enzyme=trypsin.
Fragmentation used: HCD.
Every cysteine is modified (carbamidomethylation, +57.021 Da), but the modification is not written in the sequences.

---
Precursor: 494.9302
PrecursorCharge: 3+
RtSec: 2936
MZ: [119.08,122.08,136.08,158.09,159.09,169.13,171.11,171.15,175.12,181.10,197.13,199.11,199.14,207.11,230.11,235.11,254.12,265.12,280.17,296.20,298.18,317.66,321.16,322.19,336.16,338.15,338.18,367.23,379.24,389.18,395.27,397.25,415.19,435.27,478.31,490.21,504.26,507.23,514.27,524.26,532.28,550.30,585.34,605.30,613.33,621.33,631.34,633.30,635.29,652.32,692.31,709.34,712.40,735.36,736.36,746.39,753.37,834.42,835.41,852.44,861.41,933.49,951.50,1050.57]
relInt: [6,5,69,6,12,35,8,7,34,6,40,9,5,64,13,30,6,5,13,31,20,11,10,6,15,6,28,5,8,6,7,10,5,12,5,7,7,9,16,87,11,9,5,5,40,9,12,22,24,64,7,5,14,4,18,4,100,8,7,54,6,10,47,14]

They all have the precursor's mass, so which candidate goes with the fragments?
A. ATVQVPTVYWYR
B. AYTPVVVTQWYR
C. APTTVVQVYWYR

Candidate B.

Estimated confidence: high, 99%
Fragment annotation: 753.37 is y5, 524.26 is y3, 136.08 is Imm-Y, 207.11 is a2, 652.32 is y4, 852.44 is y6, 951.50 is y7, 197.13 is PV internal, 613.33 is b6-18, 169.13 is PV-28 internal, 175.12 is y1, 296.20 is PVV internal, 235.11 is b2, 338.18 is y2, 635.29 is y4-17, 298.18 is TPV internal, 514.27 is b5-18, 336.16 is b3, 1050.57 is y8, 712.40 is b7-18, 230.11 is TQ internal, 280.17 is TPV-18 internal, 631.34 is b6, 159.09 is Imm-W, 532.28 is b5, 933.49 is y7-18, 321.16 is y2-17, 397.25 is TPVV internal, 507.23 is y3-17, 199.11 is TP internal, 834.42 is y6-18, 171.11 is TP-28 internal, 395.27 is PVVV internal, 835.41 is y6-17, 171.15 is VV-28 internal, 181.10 is TP-18 internal, 254.12 is y3-17^2+, 158.09 is y1-17, 265.12 is YT internal, 199.14 is VV internal, 415.19 is b4-18, 735.36 is y5-18